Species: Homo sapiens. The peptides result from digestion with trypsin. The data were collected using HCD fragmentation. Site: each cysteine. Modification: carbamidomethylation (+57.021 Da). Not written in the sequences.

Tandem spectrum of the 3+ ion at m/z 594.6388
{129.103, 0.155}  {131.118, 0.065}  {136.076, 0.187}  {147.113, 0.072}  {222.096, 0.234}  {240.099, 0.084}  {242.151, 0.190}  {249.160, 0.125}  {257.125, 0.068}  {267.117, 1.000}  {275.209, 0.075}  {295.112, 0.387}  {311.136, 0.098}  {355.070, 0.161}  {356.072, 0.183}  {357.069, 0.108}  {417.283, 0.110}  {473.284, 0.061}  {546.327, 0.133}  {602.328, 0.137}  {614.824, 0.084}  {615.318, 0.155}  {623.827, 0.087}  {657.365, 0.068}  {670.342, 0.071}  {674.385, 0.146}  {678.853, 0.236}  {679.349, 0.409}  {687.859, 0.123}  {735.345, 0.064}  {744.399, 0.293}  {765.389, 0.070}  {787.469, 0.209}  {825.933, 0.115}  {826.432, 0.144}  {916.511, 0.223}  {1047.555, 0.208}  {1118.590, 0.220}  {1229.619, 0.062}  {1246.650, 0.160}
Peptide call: MYIQQAMELQEAAKK (prob. 0.99)
PTMs: none
Elemental formula: C77H128N20O24S2
Calculated mass: 1780.8852 Da
Error: +5.3 ppm
Intensity explained: 78%
Cleavages seen: 13 of 14
Protein: von Willebrand factor A domain-containing protein 3B (VWA3B, Q502W6)
Measured neutral mass: 1780.895 Da
Order not fixed by the main ion series: none
Matched peaks: 267.117 = a2; 679.349 = y12-NH3++; 295.112 = b2; 744.399 = y13++; 678.853 = y12-H2O++; 916.511 = y8; 1118.590 = y10; 787.469 = y7; 1047.555 = y9; 242.151 = IQ internal; 136.076 = immonium Y; 1246.650 = y11; 129.103 = y1-H2O; 615.318 = y11-NH3++; 674.385 = y6; 826.432 = y14++ 13C; 546.327 = y5; 687.859 = y12++; 825.933 = y14++; 417.283 = y4; 623.827 = y11++; 614.824 = y11-H2O++; 275.209 = y2; 147.113 = y1; 257.125 = QQ internal; 735.345 = b6; 1229.619 = y11-NH3